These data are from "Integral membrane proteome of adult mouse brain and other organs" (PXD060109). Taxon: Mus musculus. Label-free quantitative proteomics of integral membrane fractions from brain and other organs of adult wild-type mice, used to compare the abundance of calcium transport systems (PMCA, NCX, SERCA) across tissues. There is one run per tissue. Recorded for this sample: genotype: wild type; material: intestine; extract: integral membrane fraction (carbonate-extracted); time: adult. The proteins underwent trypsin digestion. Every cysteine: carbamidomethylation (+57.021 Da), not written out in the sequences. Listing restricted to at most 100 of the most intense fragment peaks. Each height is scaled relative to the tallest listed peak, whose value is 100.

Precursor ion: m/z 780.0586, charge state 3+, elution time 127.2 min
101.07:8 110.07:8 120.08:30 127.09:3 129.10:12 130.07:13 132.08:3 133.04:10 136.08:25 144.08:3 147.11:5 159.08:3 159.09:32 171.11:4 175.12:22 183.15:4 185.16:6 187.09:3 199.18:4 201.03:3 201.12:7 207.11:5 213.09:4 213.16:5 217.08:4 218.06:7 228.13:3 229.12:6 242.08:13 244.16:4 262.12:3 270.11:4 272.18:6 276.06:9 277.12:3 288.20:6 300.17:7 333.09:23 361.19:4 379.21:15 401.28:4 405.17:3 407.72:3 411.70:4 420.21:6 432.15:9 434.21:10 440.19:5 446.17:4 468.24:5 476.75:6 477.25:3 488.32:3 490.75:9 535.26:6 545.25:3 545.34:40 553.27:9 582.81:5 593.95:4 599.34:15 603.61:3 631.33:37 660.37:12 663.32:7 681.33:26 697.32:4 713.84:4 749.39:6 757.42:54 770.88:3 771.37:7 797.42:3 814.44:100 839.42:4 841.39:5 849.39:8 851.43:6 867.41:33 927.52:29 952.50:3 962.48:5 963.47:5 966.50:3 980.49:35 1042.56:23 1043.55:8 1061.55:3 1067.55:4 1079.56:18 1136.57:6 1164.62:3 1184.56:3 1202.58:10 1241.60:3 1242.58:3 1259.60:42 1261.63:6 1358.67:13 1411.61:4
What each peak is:
- 175.12: y1 +R
- 288.20: y2 +L
- 401.28: y3 +L
- 488.32: y4 +S
- 545.34: y5 +G
- 660.37: y6 +D
- 757.42: y7 +P
- 379.21: y7 2+
- 814.44: y8 +G
- 407.72: y8 2+
- 927.52: y9 +L
- 1042.56: y10 +D
- 1202.58: y11 +C
- 1259.60: y12 +G
- 1358.67: y13 +V
- 440.19: b5
- 553.27: b6 +L
- 681.33: b7 +Q
- 867.41: b8 +W
- 434.21: b8 2+
- 980.49: b9 +L
- 490.75: b9 2+
- 1079.56: b10 +V
- 797.42: y8-NH3
- 1241.60: y12-H2O
- 1242.58: y12-NH3
- 535.26: b6-H2O
- 663.32: b7-H2O
- 849.39: b8-H2O
- 962.48: b9-H2O
- 963.47: b9-NH3
- 1061.55: b10-H2O
- 697.32: b13-H2O 2+
- 839.42: a8
- 952.50: a9
- 171.11: internal LG
- 185.16: internal LV-CO
- 201.12: internal SL
- 213.09: internal PD
- 213.16: internal LV
- 218.06: internal GC
- 229.12: internal DL
- 270.11: internal GPD
- 272.18: internal WL-CO
- 276.06: internal CD
- 300.17: internal WL
- 333.09: internal GCD
- 432.15: internal VGCD
- 446.17: internal GCDL
- 101.07: Imm-Q
- 110.07: Imm-H
- 133.04: Imm-C(cam)
- 159.09: Imm-W
First choice: GGSHTLQWLVGCDLGPDGSLLR [almost certain]
Mods: only the fixed ones; Formula: C101H160N30O32S; Error: +0.2 ppm; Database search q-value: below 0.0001; Species: Mus musculus; Order not shown by the fragments: G1-T5